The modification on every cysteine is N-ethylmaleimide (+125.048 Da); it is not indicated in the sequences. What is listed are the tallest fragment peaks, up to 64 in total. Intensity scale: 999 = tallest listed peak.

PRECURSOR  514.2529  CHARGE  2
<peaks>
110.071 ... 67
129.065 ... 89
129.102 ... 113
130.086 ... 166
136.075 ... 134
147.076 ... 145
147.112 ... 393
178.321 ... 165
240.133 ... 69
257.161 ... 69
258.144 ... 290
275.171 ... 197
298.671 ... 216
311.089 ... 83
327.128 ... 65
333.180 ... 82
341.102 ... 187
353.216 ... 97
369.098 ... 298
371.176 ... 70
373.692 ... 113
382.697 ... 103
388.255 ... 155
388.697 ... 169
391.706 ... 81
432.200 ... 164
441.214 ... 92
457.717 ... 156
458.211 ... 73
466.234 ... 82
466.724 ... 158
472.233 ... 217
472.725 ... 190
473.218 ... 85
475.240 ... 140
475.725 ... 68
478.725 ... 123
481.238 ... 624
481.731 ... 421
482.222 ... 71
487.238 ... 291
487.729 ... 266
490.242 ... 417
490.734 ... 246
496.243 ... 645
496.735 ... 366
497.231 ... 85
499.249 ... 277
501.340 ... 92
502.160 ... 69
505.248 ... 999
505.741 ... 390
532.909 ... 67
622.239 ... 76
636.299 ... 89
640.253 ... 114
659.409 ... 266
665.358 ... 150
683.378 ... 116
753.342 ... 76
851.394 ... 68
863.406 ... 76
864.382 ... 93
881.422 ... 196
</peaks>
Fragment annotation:
y1 +K	147.112
y2 +Q	275.171
y3 +L	388.255
y4 +L	501.340
y6 +SA	659.409
b3 +QSE[+23.9581]	369.098
b6 +SAL	640.253
b7 +L	753.342
y1-H2O	129.102
y1-NH3	130.086
y2-H2O	257.161
y2-NH3	258.144
y8-H2O	881.422
y8-H2O²⁺	441.214
b6-H2O	622.239
a3	341.102
parent-H2O²⁺	505.248
parent-NH3²⁺	505.741
Call: QSESALLQK, carrying an aluminium ion in place of three protons (+23.958 Da) at an undetermined site - good
Precursor neutral mass: 1026.491 Da

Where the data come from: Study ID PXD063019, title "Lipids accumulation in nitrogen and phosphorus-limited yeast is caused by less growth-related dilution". Organisms in this study: Yarrowia lipolytica and Rhodotorula toruloides. The study tests whether lipid accumulation in nitrogen- or phosphorus-limited oleaginous yeasts comes from higher lipid biosynthetic flux or from less dilution by growth, using 13C-glucose tracing and quantitative proteomics in Rhodotorula toruloides and Yarrowia lipolytica. These runs are label-free, absolute-quantification proteomics of R. toruloides lysate spiked with the UPS2 standard and fractionated by reverse-phase HPLC. Proteins were proteolysed with trypsin. Fragment ions were generated by HCD.